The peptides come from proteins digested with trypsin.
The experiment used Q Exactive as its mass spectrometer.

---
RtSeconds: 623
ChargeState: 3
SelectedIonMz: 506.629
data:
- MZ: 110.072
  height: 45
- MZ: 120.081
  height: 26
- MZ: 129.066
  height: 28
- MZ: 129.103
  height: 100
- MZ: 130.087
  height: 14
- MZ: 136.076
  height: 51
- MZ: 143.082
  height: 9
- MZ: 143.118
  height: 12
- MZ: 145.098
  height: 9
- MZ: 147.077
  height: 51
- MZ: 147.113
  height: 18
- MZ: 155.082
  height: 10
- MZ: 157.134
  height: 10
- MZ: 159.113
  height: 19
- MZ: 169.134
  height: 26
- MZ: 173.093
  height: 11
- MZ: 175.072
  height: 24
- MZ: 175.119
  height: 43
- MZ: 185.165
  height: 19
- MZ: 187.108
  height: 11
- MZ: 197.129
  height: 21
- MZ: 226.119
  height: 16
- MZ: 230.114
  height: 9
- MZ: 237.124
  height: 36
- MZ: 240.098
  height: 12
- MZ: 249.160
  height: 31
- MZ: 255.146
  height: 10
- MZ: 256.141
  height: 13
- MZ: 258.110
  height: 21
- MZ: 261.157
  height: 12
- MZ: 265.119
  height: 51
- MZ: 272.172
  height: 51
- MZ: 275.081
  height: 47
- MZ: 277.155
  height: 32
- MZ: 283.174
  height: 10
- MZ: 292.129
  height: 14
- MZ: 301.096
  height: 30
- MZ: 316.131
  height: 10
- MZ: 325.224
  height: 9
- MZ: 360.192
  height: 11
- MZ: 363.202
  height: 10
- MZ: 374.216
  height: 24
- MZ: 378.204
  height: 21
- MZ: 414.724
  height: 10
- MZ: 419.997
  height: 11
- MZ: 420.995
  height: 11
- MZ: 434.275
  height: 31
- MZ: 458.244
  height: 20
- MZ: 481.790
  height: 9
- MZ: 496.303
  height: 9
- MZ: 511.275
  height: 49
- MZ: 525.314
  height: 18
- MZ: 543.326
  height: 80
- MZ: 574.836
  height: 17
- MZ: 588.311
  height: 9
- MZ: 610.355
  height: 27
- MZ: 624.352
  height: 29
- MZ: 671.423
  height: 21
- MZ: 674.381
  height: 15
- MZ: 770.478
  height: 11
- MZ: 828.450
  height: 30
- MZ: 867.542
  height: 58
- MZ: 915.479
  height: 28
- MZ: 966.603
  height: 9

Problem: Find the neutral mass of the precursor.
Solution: Take the m/z, subtract 1.00728, multiply what remains by 3, and you get 1516.865 Da.

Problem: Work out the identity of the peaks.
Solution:
- y1, 147.113
- y3, 261.157
- y6, 543.326
- y7, 671.423
- y9, 867.542
- y9 2+, 434.275
- y10, 966.603
- b2, 175.072
- y1-H2O, 129.103
- y1-NH3, 130.087
- y2-NH3, 187.108
- b3-H2O, 258.110
- a2, 147.077
- int(KPG), 283.174
- int(PVK), 325.224
- int(TYI-H2O), 360.192
- int(TYI), 378.204
- Imm-Y, 136.076

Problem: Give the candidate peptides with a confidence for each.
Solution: {"SSTYIVPVKPGKGGK": "99%"}